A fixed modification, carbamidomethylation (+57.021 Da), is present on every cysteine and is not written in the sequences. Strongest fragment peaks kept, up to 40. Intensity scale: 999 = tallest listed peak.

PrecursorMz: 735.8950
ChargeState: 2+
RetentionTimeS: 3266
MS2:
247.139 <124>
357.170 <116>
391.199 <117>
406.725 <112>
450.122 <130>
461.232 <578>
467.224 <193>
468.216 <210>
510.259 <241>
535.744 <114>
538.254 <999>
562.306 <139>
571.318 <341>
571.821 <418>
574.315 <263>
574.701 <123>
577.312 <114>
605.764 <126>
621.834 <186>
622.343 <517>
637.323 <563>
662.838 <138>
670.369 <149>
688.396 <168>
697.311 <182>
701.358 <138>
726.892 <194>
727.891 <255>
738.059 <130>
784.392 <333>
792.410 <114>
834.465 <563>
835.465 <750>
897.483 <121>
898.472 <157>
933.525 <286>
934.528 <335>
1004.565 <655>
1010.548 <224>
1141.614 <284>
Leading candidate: DLTHAVFILENAK
Probability: 0.99
Chemical formula: C67H107N17O20 | Theoretical neutral mass: 1469.7878 Da | Backbone bonds with an ion: 9 of 12 | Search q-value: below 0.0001 | Observed mass: 1469.775 Da | Order taken from the database: D1-L2, E10-A12
Peak labels:
| m/z | ion |
|---|---|
| 247.139 | internal-VF |
| 357.170 | internal-LEN |
| 461.232 | y4 |
| 467.224 | b4 |
| 510.259 | a5 |
| 538.254 | b5 |
| 562.306 | y10-H2O 2+ |
| 571.318 | y10 2+ |
| 571.821 | y10 2+ 13C |
| 574.315 | y5 |
| 621.834 | y11 2+ |
| 637.323 | b6 |
| 662.838 | b12 2+ |
| 670.369 | y6-NH3 |
| 726.892 | p-H2O 2+ |
| 784.392 | b7 |
| 834.465 | y7 |
| 897.483 | b8 |
| 933.525 | y8 |
| 934.528 | y8 13C |
| 1004.565 | y9 |
| 1010.548 | b9 |
| 1141.614 | y10 |

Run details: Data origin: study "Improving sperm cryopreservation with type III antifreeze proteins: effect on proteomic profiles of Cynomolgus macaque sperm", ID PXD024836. The sample: organism: Macaca fascicularis; material: sperm. Protease for the digest: trypsin. The mass spectrometer was timsTOF Pro.